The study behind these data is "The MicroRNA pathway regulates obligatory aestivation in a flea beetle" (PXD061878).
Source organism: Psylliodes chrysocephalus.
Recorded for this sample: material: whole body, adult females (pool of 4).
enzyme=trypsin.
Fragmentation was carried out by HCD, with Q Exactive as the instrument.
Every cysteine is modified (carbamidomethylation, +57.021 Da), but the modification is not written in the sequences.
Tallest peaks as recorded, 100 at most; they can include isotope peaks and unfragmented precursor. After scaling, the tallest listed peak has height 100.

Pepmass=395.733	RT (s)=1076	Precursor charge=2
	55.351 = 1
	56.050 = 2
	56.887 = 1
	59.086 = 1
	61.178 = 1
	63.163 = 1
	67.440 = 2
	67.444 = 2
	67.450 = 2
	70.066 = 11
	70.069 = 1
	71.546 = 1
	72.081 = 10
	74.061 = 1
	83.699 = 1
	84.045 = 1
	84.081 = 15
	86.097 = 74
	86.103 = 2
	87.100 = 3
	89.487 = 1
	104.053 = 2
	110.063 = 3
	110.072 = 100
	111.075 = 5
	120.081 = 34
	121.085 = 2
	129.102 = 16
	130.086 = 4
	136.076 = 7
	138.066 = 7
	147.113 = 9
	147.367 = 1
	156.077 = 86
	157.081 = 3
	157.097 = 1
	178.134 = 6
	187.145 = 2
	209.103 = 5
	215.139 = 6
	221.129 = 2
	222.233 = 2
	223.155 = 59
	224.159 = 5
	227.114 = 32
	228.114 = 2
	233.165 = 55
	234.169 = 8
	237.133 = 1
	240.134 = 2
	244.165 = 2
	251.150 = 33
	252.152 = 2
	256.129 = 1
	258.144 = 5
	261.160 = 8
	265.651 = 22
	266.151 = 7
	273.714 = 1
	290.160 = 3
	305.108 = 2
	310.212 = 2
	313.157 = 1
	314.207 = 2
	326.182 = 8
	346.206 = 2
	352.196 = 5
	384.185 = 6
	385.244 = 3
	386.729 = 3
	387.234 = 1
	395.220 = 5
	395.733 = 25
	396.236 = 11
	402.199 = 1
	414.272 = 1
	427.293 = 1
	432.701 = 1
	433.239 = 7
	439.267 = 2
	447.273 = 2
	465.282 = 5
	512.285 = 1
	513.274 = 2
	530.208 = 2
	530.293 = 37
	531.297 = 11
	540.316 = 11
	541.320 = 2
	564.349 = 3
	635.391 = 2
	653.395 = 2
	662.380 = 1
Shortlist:
- HITLVAH | high, 99%
Mods: none
Formula: C36H59N11O9
Theoretical neutral mass: 789.4497 Da
Explained intensity: 61%
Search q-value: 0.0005
Neutral mass: 789.451 Da
Cleavage: one end was not made by the enzyme
Fragment assignments:
- 110.072: immonium H
- 156.077: y1
- 86.097: immonium L/I
- 223.155: a2
- 251.150: b2
- 227.114: y2
- 395.733: parent++
- 396.236: parent++ M+1
- 540.316: y5
- 72.081: immonium V
- 326.182: y3
- 138.066: y1-H2O
- 215.139: int IT
- 352.196: b3
- 224.159: a2 M+1
- 209.103: y2-H2O
- 465.282: b4
- 111.075: immonium H M+1
- 87.100: immonium L/I M+1
- 157.081: y1 M+1
- 385.244: int TLVA
- 564.349: b5
- 386.729: parent-H2O++
- 314.207: int TLV
- 635.391: b6
- 447.273: b4-H2O
- 653.395: y6
- 439.267: y4
- 228.114: y2 M+1
- 541.320: y5 M+1
- 187.145: int IT-CO
- 252.152: b2 M+1
- 387.234: parent-H2O++ M+1
- 74.061: immonium T
- 427.293: int ITLV